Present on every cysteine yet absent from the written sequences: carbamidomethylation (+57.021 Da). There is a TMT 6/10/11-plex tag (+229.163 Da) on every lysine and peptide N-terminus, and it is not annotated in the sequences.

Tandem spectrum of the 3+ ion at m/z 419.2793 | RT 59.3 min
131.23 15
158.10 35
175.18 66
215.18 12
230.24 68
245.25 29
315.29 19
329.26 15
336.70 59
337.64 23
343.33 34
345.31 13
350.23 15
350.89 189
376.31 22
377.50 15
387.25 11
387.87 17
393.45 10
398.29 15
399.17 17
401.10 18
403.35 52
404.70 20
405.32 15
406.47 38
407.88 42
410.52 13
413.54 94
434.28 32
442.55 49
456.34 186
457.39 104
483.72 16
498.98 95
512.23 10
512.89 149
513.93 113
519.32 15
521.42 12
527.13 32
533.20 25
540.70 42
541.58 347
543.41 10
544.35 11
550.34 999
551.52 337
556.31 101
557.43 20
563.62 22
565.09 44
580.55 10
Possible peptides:
  LKPNLGR | 0.99
Calculated mass: 1254.8178 Da; Error: -1.4 ppm; Intensity explained: 34%; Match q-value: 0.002; Source protein: ATP-binding cassette sub-family E member 1 (PAPYR_11696, A0ABQ8U5P2); Position in protein: 144-150; Taxon: Paratrimastix pyriformis; Measured neutral mass: 1254.816 Da; Order not shown by the fragments: none
Matched peaks: 158.10 (y1-NH3), 175.18 (y1), 230.24 (y4++), 343.33 (b1), 350.89 (b2++), 413.54 (p-H2O+++), 456.34 (b4++), 512.89 (b5++), 541.58 (b6++), 556.31 (y5), 557.43 (y5 isotope)

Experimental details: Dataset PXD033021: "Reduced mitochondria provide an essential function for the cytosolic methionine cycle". The sample was obtained from Paratrimastix pyriformis. Proteolytic enzyme: trypsin. Acquisition: CID on Orbitrap Fusion. MS2 resolution: low (0.5 m/z tolerance).